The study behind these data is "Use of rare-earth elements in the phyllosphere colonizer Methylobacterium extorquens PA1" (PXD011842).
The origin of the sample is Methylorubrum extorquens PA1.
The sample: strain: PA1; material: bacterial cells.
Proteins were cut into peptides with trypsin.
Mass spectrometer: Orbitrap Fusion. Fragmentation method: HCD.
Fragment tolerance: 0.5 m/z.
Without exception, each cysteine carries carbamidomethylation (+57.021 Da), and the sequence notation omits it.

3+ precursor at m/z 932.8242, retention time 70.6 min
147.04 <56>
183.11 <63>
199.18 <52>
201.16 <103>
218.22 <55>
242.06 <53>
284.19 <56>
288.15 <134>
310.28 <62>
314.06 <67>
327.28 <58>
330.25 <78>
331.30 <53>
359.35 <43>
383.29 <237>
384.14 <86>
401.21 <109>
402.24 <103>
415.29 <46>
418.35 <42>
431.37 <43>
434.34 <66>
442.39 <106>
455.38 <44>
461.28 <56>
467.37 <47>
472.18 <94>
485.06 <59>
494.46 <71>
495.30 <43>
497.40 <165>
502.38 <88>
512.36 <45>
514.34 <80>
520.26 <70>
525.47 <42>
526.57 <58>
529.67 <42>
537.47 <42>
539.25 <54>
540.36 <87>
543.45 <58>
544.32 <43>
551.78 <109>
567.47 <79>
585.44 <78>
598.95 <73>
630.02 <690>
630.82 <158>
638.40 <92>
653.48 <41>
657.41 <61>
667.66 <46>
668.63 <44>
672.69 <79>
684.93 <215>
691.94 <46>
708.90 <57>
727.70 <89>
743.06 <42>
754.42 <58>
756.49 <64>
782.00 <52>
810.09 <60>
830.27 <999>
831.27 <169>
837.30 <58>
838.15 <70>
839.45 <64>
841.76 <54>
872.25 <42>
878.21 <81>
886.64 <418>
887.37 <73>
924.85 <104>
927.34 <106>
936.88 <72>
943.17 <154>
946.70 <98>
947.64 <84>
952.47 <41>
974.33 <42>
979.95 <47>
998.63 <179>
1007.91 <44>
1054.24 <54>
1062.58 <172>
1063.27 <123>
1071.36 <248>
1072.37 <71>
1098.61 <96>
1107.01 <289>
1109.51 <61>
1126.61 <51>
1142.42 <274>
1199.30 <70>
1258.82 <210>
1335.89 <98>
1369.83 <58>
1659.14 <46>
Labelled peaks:
183.11: b(2)-H2O
201.16: b(2)
330.25: b(3)
383.29: b(4)-H2O
384.14: b(4)-H2O 13C
401.21: b(4)
514.34: b(5)
585.44: b(6)
630.02: y(12)++
638.40: b(7)-H2O
727.70: y(7)
830.27: y(16)++
886.64: y(17)++
943.17: y(18)++
1071.36: y(20)++
1107.01: y(21)++
1142.42: y(22)++
1258.82: y(12)
ID: LSEALAAQQLLPSSEPPEHAPLEAAAR
Assignment confidence: 90%
Modified residues: none; Formula: C122H198N34O41; Calculated monoisotopic mass: 2795.4454 Da; Explained intensity: 42%; Bond coverage: 11 of 26; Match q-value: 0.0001; Observed mass: 2795.451 Da